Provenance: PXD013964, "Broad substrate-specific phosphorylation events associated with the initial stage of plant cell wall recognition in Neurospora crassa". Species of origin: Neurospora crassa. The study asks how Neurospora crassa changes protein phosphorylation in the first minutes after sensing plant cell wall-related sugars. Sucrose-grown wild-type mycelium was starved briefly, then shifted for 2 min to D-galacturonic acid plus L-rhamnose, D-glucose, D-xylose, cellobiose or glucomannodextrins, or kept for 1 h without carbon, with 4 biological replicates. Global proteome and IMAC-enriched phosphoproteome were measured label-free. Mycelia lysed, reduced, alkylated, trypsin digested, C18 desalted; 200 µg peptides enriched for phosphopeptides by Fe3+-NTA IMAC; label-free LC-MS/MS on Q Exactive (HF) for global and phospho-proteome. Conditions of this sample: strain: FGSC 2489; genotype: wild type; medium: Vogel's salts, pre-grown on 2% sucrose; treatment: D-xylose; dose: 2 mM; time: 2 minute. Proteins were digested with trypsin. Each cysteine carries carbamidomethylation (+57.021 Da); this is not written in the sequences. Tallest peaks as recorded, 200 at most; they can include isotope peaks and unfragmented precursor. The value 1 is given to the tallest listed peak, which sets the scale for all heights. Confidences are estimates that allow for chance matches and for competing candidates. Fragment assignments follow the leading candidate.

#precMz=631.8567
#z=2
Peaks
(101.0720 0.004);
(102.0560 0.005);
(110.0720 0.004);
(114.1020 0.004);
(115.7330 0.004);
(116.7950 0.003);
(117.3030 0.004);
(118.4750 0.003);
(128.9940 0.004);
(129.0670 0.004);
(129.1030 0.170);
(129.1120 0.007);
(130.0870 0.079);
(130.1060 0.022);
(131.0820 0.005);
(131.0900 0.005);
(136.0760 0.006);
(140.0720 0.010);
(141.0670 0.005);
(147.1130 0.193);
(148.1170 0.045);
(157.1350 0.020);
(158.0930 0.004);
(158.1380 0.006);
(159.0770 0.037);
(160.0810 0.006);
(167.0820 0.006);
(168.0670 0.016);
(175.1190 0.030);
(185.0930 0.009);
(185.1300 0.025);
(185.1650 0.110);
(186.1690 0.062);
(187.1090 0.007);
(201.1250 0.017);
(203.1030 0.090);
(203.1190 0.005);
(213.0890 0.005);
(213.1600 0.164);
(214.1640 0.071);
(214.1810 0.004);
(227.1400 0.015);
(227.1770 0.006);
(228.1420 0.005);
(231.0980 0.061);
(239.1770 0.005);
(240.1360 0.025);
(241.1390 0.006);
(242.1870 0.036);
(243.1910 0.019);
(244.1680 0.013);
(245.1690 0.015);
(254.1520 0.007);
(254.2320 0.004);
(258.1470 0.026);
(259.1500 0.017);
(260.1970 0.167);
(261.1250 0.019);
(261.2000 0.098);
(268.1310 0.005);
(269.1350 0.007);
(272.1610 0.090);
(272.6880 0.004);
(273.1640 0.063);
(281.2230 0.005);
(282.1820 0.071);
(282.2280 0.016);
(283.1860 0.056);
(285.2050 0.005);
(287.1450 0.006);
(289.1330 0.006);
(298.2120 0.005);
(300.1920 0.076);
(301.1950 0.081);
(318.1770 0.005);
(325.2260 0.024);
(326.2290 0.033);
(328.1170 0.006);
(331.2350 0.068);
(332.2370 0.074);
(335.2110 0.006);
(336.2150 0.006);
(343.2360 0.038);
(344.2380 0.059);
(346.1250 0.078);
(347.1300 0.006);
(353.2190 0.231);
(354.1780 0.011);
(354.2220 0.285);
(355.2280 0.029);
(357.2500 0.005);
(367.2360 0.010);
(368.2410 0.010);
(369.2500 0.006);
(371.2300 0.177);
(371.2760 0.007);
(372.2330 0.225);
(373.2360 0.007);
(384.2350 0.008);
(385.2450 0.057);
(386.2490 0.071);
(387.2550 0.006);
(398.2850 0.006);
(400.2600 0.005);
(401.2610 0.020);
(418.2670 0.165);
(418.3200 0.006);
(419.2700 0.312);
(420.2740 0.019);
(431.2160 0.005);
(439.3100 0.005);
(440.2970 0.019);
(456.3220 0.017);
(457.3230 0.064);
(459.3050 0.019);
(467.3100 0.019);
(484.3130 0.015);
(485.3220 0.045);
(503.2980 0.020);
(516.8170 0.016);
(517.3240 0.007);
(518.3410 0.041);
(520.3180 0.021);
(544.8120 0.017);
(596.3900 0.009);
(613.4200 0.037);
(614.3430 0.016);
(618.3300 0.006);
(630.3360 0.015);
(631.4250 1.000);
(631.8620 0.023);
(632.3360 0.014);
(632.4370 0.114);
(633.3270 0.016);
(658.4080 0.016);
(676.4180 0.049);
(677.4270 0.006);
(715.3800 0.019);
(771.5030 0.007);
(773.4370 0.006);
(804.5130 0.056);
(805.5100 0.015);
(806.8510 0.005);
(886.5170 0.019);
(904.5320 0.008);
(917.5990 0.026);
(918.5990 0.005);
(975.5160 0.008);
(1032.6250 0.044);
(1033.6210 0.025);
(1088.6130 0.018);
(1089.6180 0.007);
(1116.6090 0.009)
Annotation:
147.1130	y_1
129.1030	y_1-18
260.1970	y_2
203.1030	a_2
130.0870	y_1-17
346.1250	b_3
231.0980	b_2
804.5130	y_6
676.4180	y_5
148.1170	y_1 M+1
1032.6250	y_8
242.1870	y_2-18
917.5990	y_7
1033.6210	y_8 M+1
631.8620	p^2+
130.1060	y_1-18 M+1
520.3180	y_4
459.3050	y_7^2+
1088.6130	a_9
516.8170	y_8^2+
805.5100	y_6 M+1
1116.6090	b_9
1089.6180	a_9 M+1
347.1300	b_3 M+1
328.1170	b_3-18
677.4270	y_5 M+1
136.0760	imm(Y)
131.0900	y_1-17 M+1
213.0890	b_2-18
102.0560	imm(E)
918.5990	y_7 M+1
Sequence: TEDIKRPYLK (high, 99%)
Mods: none
Calculated mass: 1261.7030 Da
Error: -3.3 ppm
Bonds covered: 7 of 9
Organism: Neurospora crassa
Precursor neutral mass: 1261.699 Da